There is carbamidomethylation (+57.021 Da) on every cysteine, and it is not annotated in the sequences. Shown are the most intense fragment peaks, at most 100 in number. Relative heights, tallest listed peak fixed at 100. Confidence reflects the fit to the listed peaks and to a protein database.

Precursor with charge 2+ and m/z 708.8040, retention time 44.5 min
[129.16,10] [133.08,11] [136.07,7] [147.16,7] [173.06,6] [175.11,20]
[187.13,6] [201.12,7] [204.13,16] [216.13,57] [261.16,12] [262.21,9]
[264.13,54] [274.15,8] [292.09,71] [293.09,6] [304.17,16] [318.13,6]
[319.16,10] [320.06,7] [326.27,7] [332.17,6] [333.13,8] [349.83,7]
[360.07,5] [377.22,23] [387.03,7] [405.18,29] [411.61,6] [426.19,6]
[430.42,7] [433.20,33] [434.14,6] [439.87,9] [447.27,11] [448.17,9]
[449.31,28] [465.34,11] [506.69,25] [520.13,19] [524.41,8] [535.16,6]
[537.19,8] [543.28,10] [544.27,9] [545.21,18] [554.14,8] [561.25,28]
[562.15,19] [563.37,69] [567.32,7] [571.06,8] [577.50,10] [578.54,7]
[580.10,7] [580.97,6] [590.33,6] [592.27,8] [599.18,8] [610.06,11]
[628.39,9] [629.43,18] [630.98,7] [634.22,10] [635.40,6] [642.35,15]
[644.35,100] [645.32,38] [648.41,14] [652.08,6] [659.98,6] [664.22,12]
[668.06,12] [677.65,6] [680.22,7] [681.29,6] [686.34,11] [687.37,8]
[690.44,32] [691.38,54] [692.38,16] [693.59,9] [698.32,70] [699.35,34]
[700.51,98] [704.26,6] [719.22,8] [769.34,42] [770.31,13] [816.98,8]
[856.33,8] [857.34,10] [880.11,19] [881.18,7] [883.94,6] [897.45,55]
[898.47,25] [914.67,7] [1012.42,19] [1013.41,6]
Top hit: CMIDQAHQEER, high, 99%
PTMs: only the fixed ones; Formula: C55H89N19O21S2; Intensity explained: 44%; Backbone bonds with an ion: 9 of 10; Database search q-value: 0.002; Organism: Mus musculus; Observed mass: 1415.593 Da; Stretches of unproven order: C1-M2
Peak labels: 292.09 [b2], 698.32 [y5], 563.37 [y9²⁺], 897.45 [y7], 264.13 [a2], 769.34 [y6], 699.35 [y5 iso1], 433.20 [y3], 405.18 [b3], 561.25 [y4], 449.31 [y7²⁺], 898.47 [y7 iso1], 506.69 [y8²⁺], 377.22 [a3], 175.11 [y1], 520.13 [b4], 1012.42 [y8], 304.17 [y2], 770.31 [y6 iso1], 133.08 [a1], 543.28 [y4-H2O], 719.22 [b6], 856.33 [b7], 274.15 [b2-H2O], 349.83 [y5²⁺], 680.22 [y5-H2O], 434.14 [y3 iso1], 1013.41 [y8 iso1]

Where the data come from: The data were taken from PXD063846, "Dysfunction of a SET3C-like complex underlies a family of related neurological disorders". Species of origin: Mus musculus. Digestion enzyme: trypsin. Fragmentation method: HCD. MS2 resolution: low (0.5 m/z tolerance).